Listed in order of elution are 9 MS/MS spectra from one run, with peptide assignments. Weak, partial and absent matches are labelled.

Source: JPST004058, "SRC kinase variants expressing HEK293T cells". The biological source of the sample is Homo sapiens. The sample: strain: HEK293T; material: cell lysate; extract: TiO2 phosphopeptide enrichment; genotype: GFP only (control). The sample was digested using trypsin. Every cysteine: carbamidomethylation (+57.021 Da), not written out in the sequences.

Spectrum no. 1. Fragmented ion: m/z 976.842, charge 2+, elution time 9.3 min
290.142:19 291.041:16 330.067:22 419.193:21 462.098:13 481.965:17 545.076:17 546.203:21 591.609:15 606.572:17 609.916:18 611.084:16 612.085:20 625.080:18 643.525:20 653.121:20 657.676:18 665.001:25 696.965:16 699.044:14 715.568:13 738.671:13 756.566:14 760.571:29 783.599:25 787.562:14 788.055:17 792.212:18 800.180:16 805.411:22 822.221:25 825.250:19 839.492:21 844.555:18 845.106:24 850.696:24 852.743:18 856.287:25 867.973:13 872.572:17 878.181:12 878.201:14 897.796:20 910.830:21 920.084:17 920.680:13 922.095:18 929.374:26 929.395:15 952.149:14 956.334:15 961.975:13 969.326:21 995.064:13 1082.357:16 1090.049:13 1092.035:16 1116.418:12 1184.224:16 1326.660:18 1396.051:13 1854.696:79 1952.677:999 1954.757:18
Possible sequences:
- GPSQEEEDNHS(ph)DEEDR (confidence 50%)
- GPS(ph)QEEEDNHSDEEDR (confidence 10%)
These differ only in where the modification sits.
Ion assignments for the first candidate: {"290.142": "y2", "419.193": "y3", "856.287": "y13^2+", "969.326": "b9-NH3", "1952.677": "precursor"}

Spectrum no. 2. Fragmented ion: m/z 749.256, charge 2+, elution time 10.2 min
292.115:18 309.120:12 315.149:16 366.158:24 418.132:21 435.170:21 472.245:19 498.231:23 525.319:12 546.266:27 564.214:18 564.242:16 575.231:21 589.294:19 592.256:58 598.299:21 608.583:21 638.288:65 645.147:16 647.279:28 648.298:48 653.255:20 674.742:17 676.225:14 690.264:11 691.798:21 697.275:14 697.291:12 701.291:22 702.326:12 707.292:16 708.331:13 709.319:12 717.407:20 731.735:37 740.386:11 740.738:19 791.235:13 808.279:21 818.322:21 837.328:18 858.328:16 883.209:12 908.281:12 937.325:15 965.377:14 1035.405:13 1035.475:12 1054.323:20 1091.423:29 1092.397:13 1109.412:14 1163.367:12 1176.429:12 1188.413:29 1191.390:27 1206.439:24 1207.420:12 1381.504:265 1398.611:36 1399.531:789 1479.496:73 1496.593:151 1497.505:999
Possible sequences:
- EDSDNDDDT(ph)HVR (confidence 90%)
Modified residues: phosphorylation on T9; Explained intensity: 34%; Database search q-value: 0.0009; Protein: Insulin receptor substrate 4 (IRS4, O14654)
Ion assignments: {"592.256": "y4", "707.292": "y5", "937.325": "y7", "791.235": "b7", "575.231": "y4-NH3", "690.264": "y5-NH3", "676.225": "y11-NH3^2+", "740.738": "precursor-NH3^2+", "1497.505": "precursor"}

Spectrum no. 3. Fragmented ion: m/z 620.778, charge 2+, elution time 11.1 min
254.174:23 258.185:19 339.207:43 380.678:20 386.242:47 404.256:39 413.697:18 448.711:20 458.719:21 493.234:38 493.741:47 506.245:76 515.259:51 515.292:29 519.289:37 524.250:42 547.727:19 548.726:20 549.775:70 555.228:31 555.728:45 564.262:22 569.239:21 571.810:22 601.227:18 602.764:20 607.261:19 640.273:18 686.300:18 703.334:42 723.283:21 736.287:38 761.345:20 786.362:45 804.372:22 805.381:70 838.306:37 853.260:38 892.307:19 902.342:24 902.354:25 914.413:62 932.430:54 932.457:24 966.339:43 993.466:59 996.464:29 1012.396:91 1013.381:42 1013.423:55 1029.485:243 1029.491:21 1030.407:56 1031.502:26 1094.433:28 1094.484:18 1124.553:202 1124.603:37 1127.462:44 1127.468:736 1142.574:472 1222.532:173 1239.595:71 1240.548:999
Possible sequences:
- LPQTS(ph)DDEKK (confidence 95%)
- LPQT(ph)SDDEKK (confidence 5%)
These differ only in where the modification sits.
Modified residues: phosphorylation on S5; Explained intensity: 40%; Protein: SRA stem-loop-interacting RNA-binding protein, mitochondrial (SLIRP, Q9GZT3)
Ion assignments for the first candidate: {"404.256": "y3", "902.354": "y7", "1030.407": "y8", "1127.462": "y9", "339.207": "b3", "607.261": "b5", "966.339": "b8", "1094.433": "b9", "547.727": "b9^2+", "258.185": "y2-NH3", "386.242": "y3-H2O", "703.334": "y6-H3PO4", "804.372": "y7-H3PO4", "932.430": "y8-H3PO4", "1012.396": "y8-H2O", "1013.381": "y8-NH3", "1029.485": "y9-H3PO4", "555.228": "y9-H2O^2+", "555.728": "y9-NH3^2+", "996.464": "b9-H3PO4", "1240.548": "precursor"}

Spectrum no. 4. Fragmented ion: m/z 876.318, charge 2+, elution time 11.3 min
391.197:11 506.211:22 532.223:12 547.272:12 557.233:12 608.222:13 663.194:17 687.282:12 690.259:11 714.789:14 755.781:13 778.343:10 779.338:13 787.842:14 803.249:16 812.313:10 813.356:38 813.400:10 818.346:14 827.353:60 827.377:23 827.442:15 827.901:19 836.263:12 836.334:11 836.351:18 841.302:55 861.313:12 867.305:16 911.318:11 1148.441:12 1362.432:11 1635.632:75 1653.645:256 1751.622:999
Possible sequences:
- KFDHESS(ph)PGT(ph)DEDK (confidence 65%)
- KFDHES(ph)SPGT(ph)DEDK (confidence 20%)
These differ only in where the modification sits.
Protein: Peptidyl-prolyl cis-trans isomerase G (PPIG, Q13427)
Ion assignments for the first candidate: {"506.211": "y4", "841.302": "y7", "391.197": "b3", "911.318": "b7", "803.249": "b13^2+", "813.356": "b7-H3PO4", "1148.441": "b10-H3PO4", "867.305": "precursor-H2O^2+", "1751.622": "precursor"}

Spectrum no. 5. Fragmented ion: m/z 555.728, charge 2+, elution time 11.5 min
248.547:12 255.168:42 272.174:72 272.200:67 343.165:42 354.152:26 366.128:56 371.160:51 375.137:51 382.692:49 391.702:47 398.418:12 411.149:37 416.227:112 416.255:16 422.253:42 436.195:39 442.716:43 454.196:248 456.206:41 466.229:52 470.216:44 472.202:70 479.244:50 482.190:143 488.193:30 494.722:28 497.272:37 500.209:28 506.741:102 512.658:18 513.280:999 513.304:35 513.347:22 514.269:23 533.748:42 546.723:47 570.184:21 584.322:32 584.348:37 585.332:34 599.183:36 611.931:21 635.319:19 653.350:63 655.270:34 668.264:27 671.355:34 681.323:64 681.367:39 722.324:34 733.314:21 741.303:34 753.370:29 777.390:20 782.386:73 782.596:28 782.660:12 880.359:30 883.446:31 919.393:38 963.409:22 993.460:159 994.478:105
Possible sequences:
- ETES(ph)APGSPR (confidence 98%)
Modified residues: phosphorylation on S4; Explained intensity: 38%; Protein: La-related protein 1 (LARP1, Q6PKG0)
Ion assignments: {"272.174": "y2", "416.227": "y4", "513.280": "y5", "584.322": "y6", "880.359": "y8", "782.386": "y8-H3PO4", "741.303": "b8-H3PO4", "506.741": "precursor-H3PO4^2+", "546.723": "precursor-H2O^2+"}

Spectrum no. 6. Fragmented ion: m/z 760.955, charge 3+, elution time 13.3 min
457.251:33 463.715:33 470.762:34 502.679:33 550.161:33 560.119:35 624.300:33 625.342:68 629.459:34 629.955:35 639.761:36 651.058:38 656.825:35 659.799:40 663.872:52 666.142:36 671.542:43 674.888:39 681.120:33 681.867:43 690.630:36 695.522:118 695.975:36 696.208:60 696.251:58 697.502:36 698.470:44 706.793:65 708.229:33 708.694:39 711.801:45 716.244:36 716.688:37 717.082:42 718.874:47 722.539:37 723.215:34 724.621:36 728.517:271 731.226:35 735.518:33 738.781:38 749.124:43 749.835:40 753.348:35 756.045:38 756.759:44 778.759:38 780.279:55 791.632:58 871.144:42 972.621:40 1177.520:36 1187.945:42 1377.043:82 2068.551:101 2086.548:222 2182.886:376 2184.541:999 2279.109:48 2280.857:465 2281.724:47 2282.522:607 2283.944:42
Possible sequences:
- TSGGDHAPDS(ph)PSGENS(ph)PAPQGR (confidence 35%)
- TS(ph)GGDHAPDSPSGENS(ph)PAPQGR (confidence 10%)
- T(ph)SGGDHAPDSPSGENS(ph)PAPQGR (confidence 10%)
These differ only in where the modification sits.
Ion assignments for the first candidate: {"457.251": "y4", "625.342": "y6", "2280.857": "precursor"}

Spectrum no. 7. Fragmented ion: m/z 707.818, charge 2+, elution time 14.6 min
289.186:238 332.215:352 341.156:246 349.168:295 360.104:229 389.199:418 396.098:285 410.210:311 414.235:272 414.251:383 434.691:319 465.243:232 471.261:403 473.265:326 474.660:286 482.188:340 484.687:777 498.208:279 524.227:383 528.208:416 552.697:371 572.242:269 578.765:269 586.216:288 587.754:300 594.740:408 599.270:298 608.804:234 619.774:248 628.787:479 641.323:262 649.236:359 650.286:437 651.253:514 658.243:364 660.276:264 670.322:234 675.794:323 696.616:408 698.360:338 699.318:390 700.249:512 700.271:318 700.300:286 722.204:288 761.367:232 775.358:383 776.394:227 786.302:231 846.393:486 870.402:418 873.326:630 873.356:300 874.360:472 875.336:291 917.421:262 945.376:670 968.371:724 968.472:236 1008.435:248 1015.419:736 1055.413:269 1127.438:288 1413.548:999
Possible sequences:
- ASIQAASAES(ph)SGQK (confidence 55%)
- ASIQAASAESS(ph)GQK (confidence 35%)
- ASIQAAS(ph)AESSGQK (confidence 10%)
These differ only in where the modification sits.
Protein: Deoxynucleotidyltransferase terminal-interacting protein 2 (DNTTIP2, Q5QJE6)
Ion assignments for the first candidate: {"586.216": "y5", "786.302": "y7", "873.326": "y8", "1015.419": "y10", "572.242": "y11^2+", "628.787": "y12^2+", "471.261": "b5", "775.358": "y8-H3PO4", "846.393": "y9-H3PO4", "917.421": "y10-H3PO4", "619.774": "y12-H2O^2+", "699.318": "precursor-NH3^2+"}

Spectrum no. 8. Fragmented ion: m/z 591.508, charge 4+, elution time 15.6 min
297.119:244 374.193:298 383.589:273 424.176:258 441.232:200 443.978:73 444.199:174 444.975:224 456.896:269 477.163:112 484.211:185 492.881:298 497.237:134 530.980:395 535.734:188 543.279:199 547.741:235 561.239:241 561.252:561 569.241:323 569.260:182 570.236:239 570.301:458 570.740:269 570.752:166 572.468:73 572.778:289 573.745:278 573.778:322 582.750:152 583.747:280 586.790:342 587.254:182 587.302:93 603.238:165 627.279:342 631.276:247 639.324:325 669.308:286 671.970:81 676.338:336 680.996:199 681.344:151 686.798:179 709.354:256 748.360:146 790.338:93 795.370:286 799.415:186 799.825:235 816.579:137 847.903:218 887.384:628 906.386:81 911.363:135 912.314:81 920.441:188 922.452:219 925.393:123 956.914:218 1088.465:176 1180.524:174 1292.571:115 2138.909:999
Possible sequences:
- SHPETLTHTAS(ph)PHPGGAEEGDR (confidence 70%)
- SHPETLT(ph)HTASPHPGGAEEGDR (confidence 5%)
- SHPETLTHT(ph)ASPHPGGAEEGDR (confidence 5%)
These differ only in where the modification sits.
Protein: Ankyrin repeat and SAM domain-containing protein 1A (ANKS1A, Q92625)
Ion assignments for the first candidate: {"790.338": "y8", "887.384": "y9", "444.199": "y9^2+", "561.252": "y11^2+", "906.386": "y17^2+", "956.914": "y18^2+", "2138.909": "y20", "492.881": "b13^3+", "631.276": "y13-H3PO4^2+", "748.360": "b7-H2O", "572.778": "b11-H3PO4^2+", "795.370": "b16-H3PO4^2+", "587.254": "precursor-NH3^4+", "441.232": "int. PETL"}

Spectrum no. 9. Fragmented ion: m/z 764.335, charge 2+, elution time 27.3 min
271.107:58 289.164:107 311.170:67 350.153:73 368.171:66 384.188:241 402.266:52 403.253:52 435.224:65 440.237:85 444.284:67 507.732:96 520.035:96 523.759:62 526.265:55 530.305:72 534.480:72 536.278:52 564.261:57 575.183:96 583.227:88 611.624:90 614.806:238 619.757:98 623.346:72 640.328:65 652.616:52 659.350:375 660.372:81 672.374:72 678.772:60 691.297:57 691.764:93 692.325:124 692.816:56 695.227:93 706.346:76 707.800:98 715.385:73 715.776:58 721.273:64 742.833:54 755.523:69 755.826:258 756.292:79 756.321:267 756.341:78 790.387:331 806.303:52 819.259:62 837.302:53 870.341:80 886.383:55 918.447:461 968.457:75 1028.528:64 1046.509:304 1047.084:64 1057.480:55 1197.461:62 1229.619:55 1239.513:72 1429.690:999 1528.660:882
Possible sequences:
- SNS(ph)IQQMEQLNR (confidence 85%)
- S(ph)NSIQQMEQLNR (confidence 15%)
These differ only in where the modification sits.
Modified residues: phosphorylation on S3; Explained intensity: 35%; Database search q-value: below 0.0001; Protein: E3 ubiquitin-protein ligase HECW2 (HECW2, Q9P2P5)
Ion assignments for the first candidate: {"289.164": "y2", "530.305": "y4", "659.350": "y5", "790.387": "y6", "918.447": "y7", "1046.509": "y8", "523.759": "y8^2+", "1239.513": "b10", "614.806": "y10-H3PO4^2+", "271.107": "b3-H3PO4", "384.188": "b4-H3PO4", "755.826": "precursor-NH3^2+", "756.321": "precursor-NH3^2+ isotope"}